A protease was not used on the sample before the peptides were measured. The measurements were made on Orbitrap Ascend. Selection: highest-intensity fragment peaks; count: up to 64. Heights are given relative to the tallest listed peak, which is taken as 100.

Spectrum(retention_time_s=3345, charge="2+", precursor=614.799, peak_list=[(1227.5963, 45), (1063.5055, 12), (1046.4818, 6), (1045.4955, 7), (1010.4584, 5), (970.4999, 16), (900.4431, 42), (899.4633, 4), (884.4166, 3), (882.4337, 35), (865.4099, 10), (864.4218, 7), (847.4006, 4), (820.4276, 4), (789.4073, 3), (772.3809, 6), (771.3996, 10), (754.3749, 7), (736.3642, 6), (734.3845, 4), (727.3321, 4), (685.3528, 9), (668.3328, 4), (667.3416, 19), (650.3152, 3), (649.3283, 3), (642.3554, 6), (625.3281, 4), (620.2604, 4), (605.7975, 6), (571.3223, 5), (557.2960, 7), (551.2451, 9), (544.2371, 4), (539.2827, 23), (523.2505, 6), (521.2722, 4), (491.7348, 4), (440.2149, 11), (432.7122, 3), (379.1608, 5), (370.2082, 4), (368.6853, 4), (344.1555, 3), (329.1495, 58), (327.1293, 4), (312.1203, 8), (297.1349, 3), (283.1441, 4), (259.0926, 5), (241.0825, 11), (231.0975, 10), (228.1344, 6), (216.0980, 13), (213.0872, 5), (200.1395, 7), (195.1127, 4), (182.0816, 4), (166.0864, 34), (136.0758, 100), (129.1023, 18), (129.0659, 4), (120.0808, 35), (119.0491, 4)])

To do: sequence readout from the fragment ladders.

Precursor m/z = 614.799, charge = 2+, neutral mass = 1227.583 Da.

Start at 19.018 (water plus a proton) and follow the y series from the C-terminus:
y1 166.0864: +147.0686 = F
y2 329.1495: +163.0631 = Y
y4 544.2371: +215.0876 = a gap, perhaps N + T, or Q + S
y(n) 899.4633: +355.2262 = residues left unassigned
y(n) 970.4999: +71.0366 = A
Delta mass, final y ion to intact peptide (MH+): 258.09 = a gap consistent with E + E

From a start of one proton (1.007), the b ions read from the N-terminal end:
b2 259.0926: +258.0853 = a gap consistent with E + E
b(n) 557.2960: +298.2034 = residues left unassigned
b(n) 685.3528: +128.0568 = Q
b(n) 772.3809: +87.0281 = S
b(n) 900.4431: +128.0622 = Q
b(n) 1063.5055: +163.0624 = Y
Between the last b ion and the whole peptide (MH+ - H2O): 147.07 = F

Between the cleavages of b 557.2960 and y 899.4633, by the precursor mass: 227.16 = a gap, perhaps K + V

Combined: <258.0853>A<227.16>QSQYF. These steps give only the mass of each gap.

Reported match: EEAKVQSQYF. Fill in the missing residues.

The gap of 258.0853 is EE, calculated 258.085.
The gap of 227.16 is KV, calculated 227.163.
Its calculated mass is 1227.577 Da, and the precursor gives 1227.583.

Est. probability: 0.99
Marked peaks: 136.0758 is immonium Y, 329.1495 is y2, 900.4431 is b8, 120.0808 is immonium F, 882.4337 is b8-H2O, 166.0864 is y1, 539.2827 is b5-H2O, 667.3416 is b6-H2O, 970.4999 is y8, 216.0980 is internal QS, 1063.5055 is b9, 241.0825 is b2-H2O, 440.2149 is b4-H2O, 231.0975 is a2, 685.3528 is b6, 312.1203 is b3-H2O, 754.3749 is b7-H2O, 200.1395 is internal AK, 1045.4955 is b9-H2O, 557.2960 is b5, 772.3809 is b7, 1046.4818 is b9-NH3, 228.1344 is internal VQ, 523.2505 is b9-H2O 2+, 379.1608 is internal SQY, 259.0926 is b2, 544.2371 is y4, 899.4633 is y7, 344.1555 is internal QSQ